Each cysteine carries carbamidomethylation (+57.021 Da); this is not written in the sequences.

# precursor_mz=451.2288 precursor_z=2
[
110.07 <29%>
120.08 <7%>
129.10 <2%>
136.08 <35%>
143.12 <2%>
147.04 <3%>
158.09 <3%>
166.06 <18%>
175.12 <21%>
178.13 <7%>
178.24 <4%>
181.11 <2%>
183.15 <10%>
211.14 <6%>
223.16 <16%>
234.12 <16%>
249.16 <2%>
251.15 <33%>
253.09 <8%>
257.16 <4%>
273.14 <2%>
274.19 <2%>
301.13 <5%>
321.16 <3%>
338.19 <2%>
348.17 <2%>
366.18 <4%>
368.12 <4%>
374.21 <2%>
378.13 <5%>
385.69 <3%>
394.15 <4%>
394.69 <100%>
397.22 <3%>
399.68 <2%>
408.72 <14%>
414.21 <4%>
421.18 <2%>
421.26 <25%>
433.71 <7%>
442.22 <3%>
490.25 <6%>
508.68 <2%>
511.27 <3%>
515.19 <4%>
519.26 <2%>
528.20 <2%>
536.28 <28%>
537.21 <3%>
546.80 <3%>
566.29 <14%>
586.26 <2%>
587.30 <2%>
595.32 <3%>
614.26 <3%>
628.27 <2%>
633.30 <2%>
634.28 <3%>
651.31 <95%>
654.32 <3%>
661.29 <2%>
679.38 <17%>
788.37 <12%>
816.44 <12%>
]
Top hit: LHDDFVR (prob. 99%)
Mass error: -2.6 ppm
Backbone bonds with an ion: 6 of 6
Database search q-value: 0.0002
Peptide ends: one end was not made by the enzyme
Residues the ladder does not order: none
Peak identities:
immonium H	110.07
immonium F	120.08
y1-NH3	158.09
y1	175.12
a2	223.16
b2	251.15
internal HD	253.09
y2-NH3	257.16
y2	274.19
a3	338.19
b3-H2O	348.17
b3	366.18
internal HDD	368.12
internal DDF	378.13
y6-H2O²⁺	385.69
y6²⁺	394.69
y3	421.26
internal HDDF	515.19
y4-NH3	519.26
y4	536.28
b5	628.27
y5-H2O	633.30
y5-NH3	634.28
y5	651.31
y6	788.37

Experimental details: The sample analysed here came from Moorella thermoacetica ATCC 39073. Conditions of this sample: strain: ATCC 39073. Proteins were digested with trypsin. Setup: Orbitrap Fusion Lumos, HCD.